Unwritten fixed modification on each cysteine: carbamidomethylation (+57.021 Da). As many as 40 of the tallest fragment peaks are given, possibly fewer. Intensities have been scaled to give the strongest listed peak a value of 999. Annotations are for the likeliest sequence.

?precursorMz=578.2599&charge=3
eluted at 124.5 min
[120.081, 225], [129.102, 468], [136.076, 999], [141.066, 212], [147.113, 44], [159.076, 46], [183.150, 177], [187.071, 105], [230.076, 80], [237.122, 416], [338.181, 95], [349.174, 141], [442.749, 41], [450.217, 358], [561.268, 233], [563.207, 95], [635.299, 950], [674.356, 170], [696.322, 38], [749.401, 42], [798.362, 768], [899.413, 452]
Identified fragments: {"y1+": 147.113, "y3+": 349.174, "y4+": 450.217, "y6+": 635.299, "y7+": 798.362, "y8+": 899.413, "b2+": 187.071, "b5+": 563.207, "y1-H2O+": 129.102, "a2+": 159.076, "internal DN": 230.076, "immonium F": 120.081, "immonium Y": 136.076}
Peptide call: ADDNFASLTYGQTSDK
How sure: 99%
PTMs: none
Chemical formula: C73H109N19O30
Theoretical neutral mass: 1731.7588 Da
Error: -0.5 ppm
Bonds covered: 8 of 15
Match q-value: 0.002
Protein: Outer membrane protein H1 (oprH, Q88NM2)
Residues: 24-39
Species: Pseudomonas putida
Neutral mass: 1731.758 Da
Termini: one end was not made by the enzyme

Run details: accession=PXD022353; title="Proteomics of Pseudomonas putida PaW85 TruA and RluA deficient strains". Material from Pseudomonas putida KT2440 was analysed. The sample: strain: PaW85 (KT2440 isogenic); material: whole cells; genotype: wild type; medium: M9 glucose + casamino acids; time: mid-log phase. The peptides come from proteins digested with trypsin. Analysis was carried out on LTQ Orbitrap XL.